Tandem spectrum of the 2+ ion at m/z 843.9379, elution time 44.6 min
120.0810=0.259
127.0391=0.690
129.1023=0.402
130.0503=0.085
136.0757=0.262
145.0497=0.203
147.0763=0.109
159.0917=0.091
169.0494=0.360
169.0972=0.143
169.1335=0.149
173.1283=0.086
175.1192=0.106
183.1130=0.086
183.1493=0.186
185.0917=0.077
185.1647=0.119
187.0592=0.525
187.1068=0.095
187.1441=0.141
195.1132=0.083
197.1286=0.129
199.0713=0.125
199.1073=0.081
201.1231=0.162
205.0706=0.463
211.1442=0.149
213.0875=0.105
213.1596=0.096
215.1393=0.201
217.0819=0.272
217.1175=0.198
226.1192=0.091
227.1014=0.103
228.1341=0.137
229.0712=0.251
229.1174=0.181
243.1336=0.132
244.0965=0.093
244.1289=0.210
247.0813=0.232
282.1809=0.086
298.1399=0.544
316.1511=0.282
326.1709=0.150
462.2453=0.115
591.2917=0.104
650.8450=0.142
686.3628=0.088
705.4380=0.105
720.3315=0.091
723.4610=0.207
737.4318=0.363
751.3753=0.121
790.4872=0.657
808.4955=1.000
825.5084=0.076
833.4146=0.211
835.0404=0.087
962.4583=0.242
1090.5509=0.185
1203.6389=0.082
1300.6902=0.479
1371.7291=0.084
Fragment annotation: 175.12 (y1), 462.25 (y3), 591.29 (y4), 720.33 (y5), 833.41 (y6), 962.46 (y7), 1090.55 (y8), 1203.64 (y9), 1300.69 (y10), 650.85 (y10++), 1371.73 (y11), 686.36 (y11++), 217.08 (b2), 316.15 (b3), 199.07 (b2-H2O), 298.14 (b3-H2O), 282.18 (APL internal), 159.09 (imm. W)
Best candidate: DTVAPLKELEEWTR
Estimated probability: 0.99
Mods: none
Calculated mass: 1685.8625 Da
Precursor error: -0.7 ppm
Cleavages seen: 11 of 13
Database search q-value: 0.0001
Protein: FAD dependent oxidoreductase (CC77DRAFT_1031050, A0A177DMK7)
Residues: 333-346
Neutral mass: 1685.861 Da

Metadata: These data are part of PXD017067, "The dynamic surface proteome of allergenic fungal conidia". Experimental condition: organism: Alternaria alternata; material: resting conidia. Proteolysis: trypsin. The experiment used Q Exactive as its mass spectrometer.